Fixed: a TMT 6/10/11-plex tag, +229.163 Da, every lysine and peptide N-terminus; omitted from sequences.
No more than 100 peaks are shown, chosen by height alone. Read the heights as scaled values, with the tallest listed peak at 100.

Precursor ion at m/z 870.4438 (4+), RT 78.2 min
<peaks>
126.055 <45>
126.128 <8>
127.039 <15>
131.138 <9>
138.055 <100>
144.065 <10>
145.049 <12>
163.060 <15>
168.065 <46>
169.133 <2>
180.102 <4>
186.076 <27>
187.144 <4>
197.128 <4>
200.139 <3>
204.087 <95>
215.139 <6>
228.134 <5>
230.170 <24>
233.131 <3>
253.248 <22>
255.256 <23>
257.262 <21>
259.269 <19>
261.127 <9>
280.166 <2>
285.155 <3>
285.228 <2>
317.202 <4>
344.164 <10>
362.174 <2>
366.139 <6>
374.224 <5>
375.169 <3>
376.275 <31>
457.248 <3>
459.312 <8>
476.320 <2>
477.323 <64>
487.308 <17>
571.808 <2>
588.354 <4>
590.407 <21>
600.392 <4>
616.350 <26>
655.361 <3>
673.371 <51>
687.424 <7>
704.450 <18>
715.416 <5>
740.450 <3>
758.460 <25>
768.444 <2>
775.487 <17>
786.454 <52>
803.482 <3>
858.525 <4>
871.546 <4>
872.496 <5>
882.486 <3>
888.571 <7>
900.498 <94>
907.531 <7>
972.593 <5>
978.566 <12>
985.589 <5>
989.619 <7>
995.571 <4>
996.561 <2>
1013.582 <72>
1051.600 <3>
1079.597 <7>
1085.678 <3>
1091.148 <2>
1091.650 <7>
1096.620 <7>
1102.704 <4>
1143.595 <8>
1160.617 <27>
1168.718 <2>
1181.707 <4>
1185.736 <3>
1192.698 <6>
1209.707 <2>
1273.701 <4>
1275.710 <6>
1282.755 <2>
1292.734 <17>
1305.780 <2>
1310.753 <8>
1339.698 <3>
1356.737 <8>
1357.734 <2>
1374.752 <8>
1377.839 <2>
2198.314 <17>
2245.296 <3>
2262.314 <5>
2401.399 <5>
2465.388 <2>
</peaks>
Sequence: SGLEGLNLM[+15.9949]LTLAN[+1216.4229]ITK
Match probability: 90%
Mass error: +4.6 ppm | Intensity explained: 76% | Bond coverage: 16 of 16 | Source protein: p54 protein (p54, O49927) | Location: 317-333 | Taxon: Pisum sativum | Measured neutral mass: 3477.746 Da
Peaks accounted for: 126.13 -> reporter | 131.14 -> reporter | 138.06 -> HexNAc fragment | 144.07 -> HexNAc fragment | 168.07 -> HexNAc-2H2O | 186.08 -> HexNAc-H2O | 187.14 -> LT-28 internal | 197.13 -> LT-18 internal | 200.14 -> LN-28 internal | 204.09 -> HexNAc | 215.14 -> LT internal | 228.13 -> LN internal | 230.17 -> intact tag | 233.13 -> LM[+15.9949]-28 internal | 261.13 -> LM[+15.9949] internal | 285.16 -> GLN internal | 317.20 -> b1 | 344.16 -> M[+15.9949]LT-18 internal | 362.17 -> M[+15.9949]LT internal | 366.14 -> HexHexNAc | 374.22 -> b2 | 375.17 -> NLM[+15.9949] internal | 376.28 -> y1 | 459.31 -> a3 | 477.32 -> y2 | 487.31 -> b3 | 588.35 -> a4 | 590.41 -> y3 | 616.35 -> b4 | 655.36 -> b5-18 | 673.37 -> b5 | 687.42 -> y4-17 | 704.45 -> y4 | 758.46 -> y5-17 | 768.44 -> b6-18 | 775.49 -> y5 | 786.45 -> b6 | 882.49 -> b7-18 | 888.57 -> y6 | 900.50 -> b7 | 972.59 -> y7-17 | 985.59 -> a8 | 989.62 -> y7 | 995.57 -> b8-18 | 996.56 -> b8-17 | 1013.58 -> b8 | 1085.68 -> y8-17 | 1096.62 -> b9-64 | 1102.70 -> y8 | 1143.60 -> b9-17 | 1160.62 -> b9 | 1185.74 -> y9-64 | 1209.71 -> b10-64 | 1273.70 -> b10 | 1310.75 -> b11-64 | 1356.74 -> b11-18 | 1357.73 -> b11-18 13C | 1374.75 -> b11 | 2262.31 -> Y0 | 2465.39 -> Y1

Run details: In terms of species, the sample is from Lathyrus oleraceus subsp. oleraceus. Sample details: material: seed protein isolate. The protease used was trypsin. Acquired on Q Exactive.